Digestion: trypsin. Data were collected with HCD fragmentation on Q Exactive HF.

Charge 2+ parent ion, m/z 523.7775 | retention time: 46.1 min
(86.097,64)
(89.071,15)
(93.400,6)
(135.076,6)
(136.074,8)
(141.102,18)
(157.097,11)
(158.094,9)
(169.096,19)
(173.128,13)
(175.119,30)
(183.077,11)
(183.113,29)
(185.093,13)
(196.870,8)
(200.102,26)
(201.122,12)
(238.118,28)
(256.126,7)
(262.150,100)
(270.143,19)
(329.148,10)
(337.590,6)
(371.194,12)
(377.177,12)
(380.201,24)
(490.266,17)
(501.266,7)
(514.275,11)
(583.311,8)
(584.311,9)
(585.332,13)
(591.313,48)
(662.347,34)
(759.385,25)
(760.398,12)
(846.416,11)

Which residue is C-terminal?
That is arginine (R).

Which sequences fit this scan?
* EVNLTIDSR, probability 0.99

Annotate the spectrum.
175.119  y1
262.150  y2
377.177  y3
490.266  y4
591.313  y5
158.094  y1-NH3
201.122  a2
86.097  imm. L/I

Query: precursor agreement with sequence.
Theory gives m/z 523.7775; the error is then +0.1 ppm.